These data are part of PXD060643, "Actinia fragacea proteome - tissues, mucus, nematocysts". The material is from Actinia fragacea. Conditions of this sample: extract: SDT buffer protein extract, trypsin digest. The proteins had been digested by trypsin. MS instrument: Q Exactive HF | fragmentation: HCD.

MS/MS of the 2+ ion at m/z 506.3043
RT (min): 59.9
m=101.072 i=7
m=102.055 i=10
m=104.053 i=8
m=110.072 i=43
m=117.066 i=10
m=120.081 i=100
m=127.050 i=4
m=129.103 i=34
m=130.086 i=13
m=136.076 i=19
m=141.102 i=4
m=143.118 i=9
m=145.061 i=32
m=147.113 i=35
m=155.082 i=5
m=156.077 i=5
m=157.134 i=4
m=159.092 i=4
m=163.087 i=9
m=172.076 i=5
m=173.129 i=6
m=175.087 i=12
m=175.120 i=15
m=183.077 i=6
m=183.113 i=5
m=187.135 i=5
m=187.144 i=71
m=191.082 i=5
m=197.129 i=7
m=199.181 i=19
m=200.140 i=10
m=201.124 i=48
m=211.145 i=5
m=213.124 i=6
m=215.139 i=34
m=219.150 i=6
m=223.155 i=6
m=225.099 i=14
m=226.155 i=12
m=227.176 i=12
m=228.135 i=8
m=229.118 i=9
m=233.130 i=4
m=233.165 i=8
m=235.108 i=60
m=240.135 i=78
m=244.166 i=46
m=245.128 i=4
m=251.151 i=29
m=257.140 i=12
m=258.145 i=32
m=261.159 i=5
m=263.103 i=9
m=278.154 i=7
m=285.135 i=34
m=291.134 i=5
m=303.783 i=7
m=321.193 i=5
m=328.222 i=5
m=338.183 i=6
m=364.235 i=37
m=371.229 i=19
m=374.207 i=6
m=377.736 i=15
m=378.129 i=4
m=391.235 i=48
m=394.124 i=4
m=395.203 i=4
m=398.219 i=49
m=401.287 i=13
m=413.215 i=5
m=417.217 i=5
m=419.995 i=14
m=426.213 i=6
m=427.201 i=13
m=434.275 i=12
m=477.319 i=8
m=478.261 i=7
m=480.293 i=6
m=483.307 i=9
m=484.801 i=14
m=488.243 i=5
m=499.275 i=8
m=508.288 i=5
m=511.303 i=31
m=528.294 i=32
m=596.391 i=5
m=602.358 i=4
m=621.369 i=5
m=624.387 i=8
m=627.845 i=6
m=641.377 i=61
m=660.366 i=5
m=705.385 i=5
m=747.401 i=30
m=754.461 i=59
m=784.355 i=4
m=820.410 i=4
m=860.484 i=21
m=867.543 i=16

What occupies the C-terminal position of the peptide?
Lysine, i.e. K.

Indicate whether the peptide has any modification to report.
Yes, it bears carbamylation on the N-terminus.

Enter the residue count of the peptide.
The peptide has 8 residues.

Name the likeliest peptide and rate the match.
(carb)-TLILHFPK
Reliability: 0.90

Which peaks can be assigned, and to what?
110.072: Imm-H; 117.066: a1; 120.081: Imm-F; 129.103: y1-H2O; 130.086: y1-NH3; 145.061: b1; 147.113: y1; 199.181: LI-CO internal; 223.155: LH-CO internal; 226.155: y2-H2O; 227.176: LI internal; 240.135: b2-H2O; 244.166: y2; 245.128: FP internal; 251.151: LH internal; 257.140: HF-CO internal; 258.145: b2; 285.135: HF internal; 321.193: y5^2; 364.235: ILH internal; 371.229: b3; 374.207: y3-NH3; 377.736: y6^2; 391.235: y3; 398.219: LHF internal; 434.275: y7^2; 477.319: LILH internal; 511.303: ILHF internal; 528.294: y4; 621.369: b5; 641.377: y5; 754.461: y6; 867.543: y7

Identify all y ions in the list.
y1, y2, y3, y4, y5, y6 and y7.